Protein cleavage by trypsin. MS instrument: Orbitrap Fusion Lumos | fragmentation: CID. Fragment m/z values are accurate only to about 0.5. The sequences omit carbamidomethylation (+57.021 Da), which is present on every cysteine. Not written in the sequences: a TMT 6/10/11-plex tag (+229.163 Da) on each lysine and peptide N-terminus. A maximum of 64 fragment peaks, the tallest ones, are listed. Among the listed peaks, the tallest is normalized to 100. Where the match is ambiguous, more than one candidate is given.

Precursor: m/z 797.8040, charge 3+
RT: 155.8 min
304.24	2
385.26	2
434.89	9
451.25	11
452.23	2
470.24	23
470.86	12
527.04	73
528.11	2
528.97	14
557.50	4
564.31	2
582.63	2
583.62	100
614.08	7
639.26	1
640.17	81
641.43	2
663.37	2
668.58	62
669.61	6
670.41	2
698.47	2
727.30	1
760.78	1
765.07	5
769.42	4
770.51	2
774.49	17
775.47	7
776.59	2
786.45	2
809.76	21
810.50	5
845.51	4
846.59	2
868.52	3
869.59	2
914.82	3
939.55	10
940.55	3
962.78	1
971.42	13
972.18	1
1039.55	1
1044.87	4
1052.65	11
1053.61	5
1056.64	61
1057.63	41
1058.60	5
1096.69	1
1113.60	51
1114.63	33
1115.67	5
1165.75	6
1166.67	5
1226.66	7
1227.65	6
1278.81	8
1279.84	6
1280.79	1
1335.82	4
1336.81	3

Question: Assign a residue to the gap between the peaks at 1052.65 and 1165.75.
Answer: Here the gap is 113.10, a match for leucine or isoleucine (L/I) with its residue mass of 113.08.

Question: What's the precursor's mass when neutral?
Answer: M = (m/z − 1.00728) × 3 = 2390.390 Da.

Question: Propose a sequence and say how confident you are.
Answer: PTGGVGAVALLIGPNAPLIFER
Confidence in the match: 99%
Lower-ranked matches: none in contention

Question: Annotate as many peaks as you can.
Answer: 434.89 b8²⁺, 451.25 y3, 452.23 y3 isotope, 470.24 b9²⁺, 527.04 b10²⁺, 528.97 y9²⁺, 557.50 y10²⁺, 583.62 b11²⁺, 614.08 y11²⁺, 640.17 b12²⁺, 641.43 b5, 668.58 b13²⁺, 698.47 b6, 765.07 b15-H2O²⁺, 769.42 b7, 770.51 b7 isotope, 774.49 y6, 775.47 y6 isotope, 809.76 b16²⁺, 845.51 y7, 846.59 y7 isotope, 868.52 b8, 869.59 b8 isotope, 914.82 b18²⁺, 939.55 b9, 940.55 b9 isotope, 971.42 b19²⁺, 1044.87 b20²⁺, 1052.65 b10, 1053.61 b10 isotope, 1056.64 y9, 1057.63 y9 isotope, 1113.60 y10, 1114.63 y10 isotope, 1165.75 b11, 1166.67 b11 isotope, 1226.66 y11, 1227.65 y11 isotope, 1278.81 b12, 1279.84 b12 isotope, 1335.82 b13, 1336.81 b13 isotope